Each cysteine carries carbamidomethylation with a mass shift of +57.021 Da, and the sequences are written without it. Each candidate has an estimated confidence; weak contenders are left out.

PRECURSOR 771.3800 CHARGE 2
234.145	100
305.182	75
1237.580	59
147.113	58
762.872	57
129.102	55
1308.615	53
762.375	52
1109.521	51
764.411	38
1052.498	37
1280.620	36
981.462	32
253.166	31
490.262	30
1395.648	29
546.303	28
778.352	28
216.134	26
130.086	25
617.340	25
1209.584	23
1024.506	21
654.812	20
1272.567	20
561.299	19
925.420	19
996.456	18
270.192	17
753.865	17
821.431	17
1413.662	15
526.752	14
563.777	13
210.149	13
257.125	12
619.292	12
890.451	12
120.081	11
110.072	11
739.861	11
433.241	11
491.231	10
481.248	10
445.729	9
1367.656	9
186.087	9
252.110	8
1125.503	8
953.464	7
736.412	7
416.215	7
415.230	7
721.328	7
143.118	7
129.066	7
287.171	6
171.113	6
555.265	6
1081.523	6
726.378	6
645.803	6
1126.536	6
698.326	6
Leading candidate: LRFEAFGCAGQASK - 0.99
Mass error: -0.1 ppm | Share of listed intensity explained: 90% | Bonds covered: 12 of 13 | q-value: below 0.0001 | Taxon: Cupriavidus necator | Precursor neutral mass: 1540.745 Da | Stretches of unproven order: L1-R2
Explained peaks:
imm(F)	120.081
internal AG	129.066
y1-H2O	129.102
y1-NH3	130.086
y1	147.113
internal GQ	186.087
y2-H2O	216.134
y2	234.145
b2-NH3	253.166
internal AGQ	257.125
b2	270.192
y3-H2O	287.171
y3	305.182
y4-H2O	415.230
y4-NH3	416.215
y4	433.241
y5	490.262
b8++	491.231
b9++	526.752
b4	546.303
b10++	555.265
y6	561.299
b5	617.340
b11++	619.292
b12-H2O++	645.803
b12++	654.812
b13++	698.326
y7	721.328
a6	736.412
p-H2O++	762.375
p-NH3++	762.872
b6	764.411
y8	778.352
b7	821.431
y9	925.420
a8	953.464
b8	981.462
y10	996.456
a9	1024.506
b9	1052.498
a10	1081.523
b10	1109.521
y11	1125.503
a11	1209.584
b11	1237.580
y12	1272.567
a12	1280.620
b12	1308.615
a13	1367.656
b13	1395.648

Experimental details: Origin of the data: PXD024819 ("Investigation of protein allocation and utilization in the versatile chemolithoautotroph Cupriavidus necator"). Sample origin: Cupriavidus necator H16. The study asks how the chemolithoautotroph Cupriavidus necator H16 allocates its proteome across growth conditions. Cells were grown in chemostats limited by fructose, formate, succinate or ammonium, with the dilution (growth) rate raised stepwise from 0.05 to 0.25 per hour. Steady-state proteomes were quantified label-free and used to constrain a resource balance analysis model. Sample conditions: strain: H16 (DSM 428); genome: GCA_000009285.2; material: whole cells; setting: chemostat steady state; medium: minimal medium, ammonium limitation (fructose carbon source); dilution rate: 0.25 per hour. Proteolysis: trypsin. Spectra were acquired by HCD fragmentation; the instrument was Q Exactive HF.